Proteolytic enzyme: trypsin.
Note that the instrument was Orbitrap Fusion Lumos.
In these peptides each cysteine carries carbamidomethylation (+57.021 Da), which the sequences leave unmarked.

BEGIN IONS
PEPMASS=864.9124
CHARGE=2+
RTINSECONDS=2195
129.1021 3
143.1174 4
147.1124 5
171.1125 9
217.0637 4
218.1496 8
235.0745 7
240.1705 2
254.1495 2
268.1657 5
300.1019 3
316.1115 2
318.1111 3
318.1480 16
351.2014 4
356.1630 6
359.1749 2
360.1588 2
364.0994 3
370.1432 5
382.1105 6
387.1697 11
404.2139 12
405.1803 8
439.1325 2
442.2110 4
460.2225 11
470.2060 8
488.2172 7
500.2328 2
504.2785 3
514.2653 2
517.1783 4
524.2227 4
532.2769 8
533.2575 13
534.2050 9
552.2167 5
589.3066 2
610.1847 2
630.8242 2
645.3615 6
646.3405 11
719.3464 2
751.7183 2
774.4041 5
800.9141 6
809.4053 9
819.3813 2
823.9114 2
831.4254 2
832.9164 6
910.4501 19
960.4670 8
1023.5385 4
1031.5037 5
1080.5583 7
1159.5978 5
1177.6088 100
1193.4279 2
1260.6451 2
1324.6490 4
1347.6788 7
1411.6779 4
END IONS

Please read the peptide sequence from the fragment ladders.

Precursor record: m/z 864.9124 | charge 2+ | neutral mass 1727.810 Da.

y series (read from the C-terminus; start 19.018, water plus a proton):
y1 147.1124: +128.0946 = K
y2 218.1496: +71.0372 = A
y ion 404.2139: +186.0643 = maybe W, or A + D, or E + G; order not shown
y ion 533.2575: +129.0436 = E
y ion 646.3405: +113.0830 = L/I
y ion 809.4053: +163.0648 = Y
y ion 910.4501: +101.0448 = T
y ion 1023.5385: +113.0884 = L/I
y ion 1080.5583: +57.0198 = G
y ion 1177.6088: +97.0505 = P
y ion 1324.6490: +147.0402 = M(+15.99)
y ion 1411.6779: +87.0289 = S
Subtract the last y ion from the whole peptide (MH+): 317.14 = maybe M + W; order not shown

From a start of one proton (1.007), the b ions read from the N-terminal end:
b2 171.1125: +170.1052 = maybe A + V, or G + L/I; order not shown
b3 318.1480: +147.0355 = M(+15.99)
b4 405.1803: +87.0323 = S
b5 552.2167: +147.0364 = M(+15.99)
b ion 819.3813: +267.1646 = a gap, left open

Sequence with mass gaps: <170.1052>M(ox)SM(ox)PGLTYLE<186.0643>AK. I and L are not distinguished.

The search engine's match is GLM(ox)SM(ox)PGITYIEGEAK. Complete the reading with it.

170.1052 = GL (calculated 170.106)
186.0643 = GE (calculated 186.064)
Peptide mass: 1727.811 Da (calculated).

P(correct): 99%
Fragment annotation: y1 = 147.1124 | y2 = 218.1496 | y4 = 404.2139 | y5 = 533.2575 | y6 = 646.3405 | y7 = 809.4053 | y8 = 910.4501 | y9 = 1023.5385 | y10 = 1080.5583 | y11 = 1177.6088 | y11(2+) = 589.3066 | y12 = 1324.6490 | y13 = 1411.6779 | b2 = 171.1125 | b3 = 318.1480 | b4 = 405.1803 | b5 = 552.2167 | b8 = 819.3813 | y1-H2O = 129.1021 | y11-H2O = 1159.5978 | y12-CH4SO = 1260.6451 | y13-CH4SO = 1347.6788 | b3-CH4SO = 254.1495 | b4-H2O = 387.1697 | b5-CH4SO = 488.2172 | b5-H2O = 534.2050 | a2 = 143.1174 | a5 = 524.2227 | precursor-CH4SO(2+) = 832.9164 | int(M(ox)S-H2O) = 217.0637 | int(M(ox)S) = 235.0745 | int(PGI) = 268.1657 | int(EGE) = 316.1115 | int(M(ox)SM(ox)-H2O) = 364.0994 | int(M(ox)SM(ox)) = 382.1105 | int(PGITY) = 532.2769 | int(PGITYI) = 645.3615